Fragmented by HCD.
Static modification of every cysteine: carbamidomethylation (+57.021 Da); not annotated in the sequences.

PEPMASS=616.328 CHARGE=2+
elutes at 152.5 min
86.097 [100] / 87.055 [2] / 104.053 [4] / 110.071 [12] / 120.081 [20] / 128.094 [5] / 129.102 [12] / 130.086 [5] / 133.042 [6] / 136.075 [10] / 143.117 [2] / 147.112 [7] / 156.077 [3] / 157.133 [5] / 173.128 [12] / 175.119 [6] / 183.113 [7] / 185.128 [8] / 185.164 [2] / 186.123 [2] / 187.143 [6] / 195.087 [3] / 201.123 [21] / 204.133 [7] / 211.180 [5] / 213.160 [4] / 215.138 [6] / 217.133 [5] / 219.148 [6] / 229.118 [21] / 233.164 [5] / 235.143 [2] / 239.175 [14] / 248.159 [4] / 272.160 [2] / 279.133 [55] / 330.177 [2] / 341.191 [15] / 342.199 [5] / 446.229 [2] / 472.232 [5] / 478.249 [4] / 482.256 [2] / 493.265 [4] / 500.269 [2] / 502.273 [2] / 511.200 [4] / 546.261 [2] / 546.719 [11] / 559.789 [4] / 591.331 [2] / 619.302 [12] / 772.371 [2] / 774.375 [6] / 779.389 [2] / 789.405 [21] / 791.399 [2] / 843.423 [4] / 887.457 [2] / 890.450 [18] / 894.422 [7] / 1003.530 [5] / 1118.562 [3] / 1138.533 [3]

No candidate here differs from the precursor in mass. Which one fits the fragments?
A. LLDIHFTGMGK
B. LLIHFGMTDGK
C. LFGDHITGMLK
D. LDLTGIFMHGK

Best fit: D

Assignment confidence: high
Peak assignments:
147.11	y1
204.13	y2
341.19	y3
472.23	y4
619.30	y5
789.41	y7
890.45	y8
1003.53	y9
502.27	y9++
1118.56	y10
559.79	y10++
229.12	b2
342.20	b3
500.27	b5
129.10	y1-H2O
130.09	y1-NH3
186.12	y2-H2O
772.37	y7-NH3
493.27	y9-H2O++
482.26	b5-H2O
201.12	a2
187.14	internal LT-CO
195.09	internal HG
215.14	internal LT
272.16	internal LTG
86.10	imm(L/I)
104.05	imm(M)
110.07	imm(H)
120.08	imm(F)